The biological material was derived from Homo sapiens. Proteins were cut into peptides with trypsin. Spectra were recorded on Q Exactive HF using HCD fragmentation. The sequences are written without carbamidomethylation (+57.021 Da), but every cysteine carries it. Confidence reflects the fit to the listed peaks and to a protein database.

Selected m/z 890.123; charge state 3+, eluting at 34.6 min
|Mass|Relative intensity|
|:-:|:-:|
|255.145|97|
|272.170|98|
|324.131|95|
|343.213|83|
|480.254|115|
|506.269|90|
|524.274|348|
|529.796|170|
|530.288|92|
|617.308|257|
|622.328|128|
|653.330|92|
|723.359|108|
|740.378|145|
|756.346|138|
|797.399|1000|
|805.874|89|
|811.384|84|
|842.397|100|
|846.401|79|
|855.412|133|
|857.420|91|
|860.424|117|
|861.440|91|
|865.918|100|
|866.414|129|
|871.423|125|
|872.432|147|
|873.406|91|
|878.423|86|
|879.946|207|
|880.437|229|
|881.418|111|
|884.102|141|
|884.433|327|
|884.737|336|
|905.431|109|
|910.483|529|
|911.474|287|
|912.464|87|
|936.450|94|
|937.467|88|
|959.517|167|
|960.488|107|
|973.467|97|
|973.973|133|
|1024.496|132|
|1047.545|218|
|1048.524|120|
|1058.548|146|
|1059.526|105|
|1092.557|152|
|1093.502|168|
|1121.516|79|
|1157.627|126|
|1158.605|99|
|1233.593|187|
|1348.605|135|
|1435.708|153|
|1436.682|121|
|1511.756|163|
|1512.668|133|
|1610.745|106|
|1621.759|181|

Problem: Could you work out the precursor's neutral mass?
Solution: 2667.347 Da, where the mass equals 3 times (m/z − 1.00728).

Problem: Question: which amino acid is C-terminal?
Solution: Arginine (R).

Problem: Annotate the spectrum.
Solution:
y2-NH3: 255.145
y2: 272.170
int GEH: 324.131
y3: 343.213
b9^2: 480.254
y4: 506.269
y9^2: 524.274
b10^2: 529.796
y11^2: 617.308
b6: 622.328
y5: 653.330
y6-NH3: 723.359
y6: 740.378
y13^2: 756.346
y7: 797.399
y14^2: 805.874
b15^2: 811.384
y15-H2O^2: 846.401
y15^2: 855.412
b8: 860.424
b16-NH3^2: 871.423
b16^2: 879.946
parent-H2O^3: 884.102
parent-NH3^3: 884.433
y8: 910.483
b17^2: 936.450
b9: 959.517
y17^2: 973.467
y17^2+i: 973.973
y9: 1047.545
b10: 1058.548
b11: 1157.627
y11: 1233.593
y12: 1348.605
b13: 1435.708
y14: 1610.745
b15: 1621.759

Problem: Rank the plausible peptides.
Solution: LGISNHTHVVVYDGEHLGSFYAPR
Match confidence: 99%

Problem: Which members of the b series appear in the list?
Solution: b6, b8, b9, b10, b11, b13, b15, b16 and b17.